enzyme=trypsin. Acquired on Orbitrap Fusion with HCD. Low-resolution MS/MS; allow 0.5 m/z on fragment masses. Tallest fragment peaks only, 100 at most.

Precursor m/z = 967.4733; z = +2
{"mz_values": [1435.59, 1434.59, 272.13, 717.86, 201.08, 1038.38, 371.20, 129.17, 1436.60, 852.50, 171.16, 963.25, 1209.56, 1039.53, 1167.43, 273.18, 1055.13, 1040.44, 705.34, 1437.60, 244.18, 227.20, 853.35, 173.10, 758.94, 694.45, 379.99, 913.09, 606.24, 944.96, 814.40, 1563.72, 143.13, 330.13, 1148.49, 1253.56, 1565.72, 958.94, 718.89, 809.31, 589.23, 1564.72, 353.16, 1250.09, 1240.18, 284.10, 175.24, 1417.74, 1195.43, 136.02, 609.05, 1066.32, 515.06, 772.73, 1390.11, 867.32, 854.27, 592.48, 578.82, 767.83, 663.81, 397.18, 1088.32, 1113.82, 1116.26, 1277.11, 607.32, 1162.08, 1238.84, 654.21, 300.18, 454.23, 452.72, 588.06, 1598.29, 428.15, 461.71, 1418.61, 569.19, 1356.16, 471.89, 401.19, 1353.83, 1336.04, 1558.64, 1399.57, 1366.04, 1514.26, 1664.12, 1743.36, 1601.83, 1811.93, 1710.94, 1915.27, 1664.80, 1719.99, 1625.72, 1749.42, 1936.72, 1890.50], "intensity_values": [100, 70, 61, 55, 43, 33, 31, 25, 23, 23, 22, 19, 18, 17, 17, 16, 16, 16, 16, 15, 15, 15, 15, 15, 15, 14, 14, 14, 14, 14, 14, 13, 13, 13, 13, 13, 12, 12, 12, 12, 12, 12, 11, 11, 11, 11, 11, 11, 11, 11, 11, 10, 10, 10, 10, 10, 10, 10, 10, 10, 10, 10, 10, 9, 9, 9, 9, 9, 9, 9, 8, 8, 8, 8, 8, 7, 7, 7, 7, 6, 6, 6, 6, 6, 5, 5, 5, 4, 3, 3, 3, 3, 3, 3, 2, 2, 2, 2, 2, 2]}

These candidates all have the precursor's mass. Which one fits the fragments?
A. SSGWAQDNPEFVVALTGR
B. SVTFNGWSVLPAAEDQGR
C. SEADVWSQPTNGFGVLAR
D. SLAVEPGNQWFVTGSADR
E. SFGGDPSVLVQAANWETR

Candidate D.

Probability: 0.99
Marked peaks:
m/z 175.24: y1+
m/z 606.24: y6+
m/z 705.34: y7+
m/z 852.50: y8+
m/z 1038.38: y9+
m/z 1434.59: y13+
m/z 717.86: y13++
m/z 1563.72: y14+
m/z 867.32: y16++
m/z 201.08: b2+
m/z 272.13: b3+
m/z 371.20: b4+
m/z 654.21: b7+
m/z 589.23: y6-NH3+
m/z 1148.49: y10-H2O+
m/z 353.16: b4-H2O+
m/z 173.10: a2+
m/z 244.18: a3+
m/z 569.19: a6+
m/z 853.35: y8+ isotope
m/z 1039.53: y9+ isotope
m/z 1564.72: y14+ isotope